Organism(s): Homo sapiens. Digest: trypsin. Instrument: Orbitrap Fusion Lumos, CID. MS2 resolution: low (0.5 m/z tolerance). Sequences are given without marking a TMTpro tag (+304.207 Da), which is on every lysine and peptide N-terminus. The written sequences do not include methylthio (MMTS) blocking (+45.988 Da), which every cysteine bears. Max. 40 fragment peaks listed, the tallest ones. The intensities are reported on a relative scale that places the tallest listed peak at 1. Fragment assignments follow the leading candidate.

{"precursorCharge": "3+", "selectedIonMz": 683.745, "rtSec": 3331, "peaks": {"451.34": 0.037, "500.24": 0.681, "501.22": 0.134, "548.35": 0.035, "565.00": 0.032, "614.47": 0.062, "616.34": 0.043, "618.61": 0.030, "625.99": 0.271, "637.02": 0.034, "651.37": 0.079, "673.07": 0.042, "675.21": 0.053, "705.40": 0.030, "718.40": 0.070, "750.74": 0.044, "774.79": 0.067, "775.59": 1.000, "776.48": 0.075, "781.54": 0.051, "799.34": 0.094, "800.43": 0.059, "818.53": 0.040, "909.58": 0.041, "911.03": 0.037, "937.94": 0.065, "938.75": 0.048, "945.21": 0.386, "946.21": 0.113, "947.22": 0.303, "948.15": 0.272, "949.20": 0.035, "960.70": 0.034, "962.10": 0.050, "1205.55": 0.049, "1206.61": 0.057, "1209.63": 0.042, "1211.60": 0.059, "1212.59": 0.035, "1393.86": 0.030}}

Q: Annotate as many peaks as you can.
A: 500.24 y4; 799.34 y7 +PSD; 616.34 y8^2 +K; 673.07 y9^2 +I; 705.40 b4; 818.53 b5 +I; 625.99 b6^2 +K; 775.59 b9^2 +PSD; 451.34 a2; 501.22 y4 iso1

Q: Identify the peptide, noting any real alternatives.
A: SSIIIKPSDPVER, very strong

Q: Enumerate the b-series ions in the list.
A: b4, b5, b6 and b9.